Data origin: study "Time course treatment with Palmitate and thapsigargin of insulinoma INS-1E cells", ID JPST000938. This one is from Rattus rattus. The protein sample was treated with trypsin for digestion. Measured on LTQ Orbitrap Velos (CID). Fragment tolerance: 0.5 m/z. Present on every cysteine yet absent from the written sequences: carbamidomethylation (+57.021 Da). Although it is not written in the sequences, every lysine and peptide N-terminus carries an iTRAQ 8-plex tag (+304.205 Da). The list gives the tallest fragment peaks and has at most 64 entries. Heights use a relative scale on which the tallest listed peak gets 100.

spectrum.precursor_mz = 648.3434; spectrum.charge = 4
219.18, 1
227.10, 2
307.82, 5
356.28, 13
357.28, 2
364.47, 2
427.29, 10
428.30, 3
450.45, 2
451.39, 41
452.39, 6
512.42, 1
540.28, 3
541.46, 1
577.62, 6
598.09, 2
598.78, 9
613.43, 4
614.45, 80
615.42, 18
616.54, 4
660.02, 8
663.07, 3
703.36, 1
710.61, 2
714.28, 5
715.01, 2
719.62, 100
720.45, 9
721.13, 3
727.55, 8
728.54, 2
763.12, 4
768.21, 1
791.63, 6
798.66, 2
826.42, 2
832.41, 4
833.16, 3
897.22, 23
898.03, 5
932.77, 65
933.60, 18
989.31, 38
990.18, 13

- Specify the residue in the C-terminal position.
  The residue is lysine (K).

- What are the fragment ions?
  y1 +K = 451.39 | y2 +Y = 614.45 | y2++ = 307.82 | y3 +L = 727.55 | y7++ = 577.62 | b3++ +DYQ = 356.28 | b4 +D = 826.42 | b7++ +VRN = 598.78 | b8++ +E = 663.07 | b9++ +I = 719.62 | b11++ +PE = 832.41 | b12++ +E = 897.22 | b13++ +A = 932.77 | b14++ +L = 989.31 | y1 isotope = 452.39 | y2 isotope = 615.42 | y3 isotope = 728.54

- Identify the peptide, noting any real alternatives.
  1. DYQDVRNEIPEEALYK (almost certain)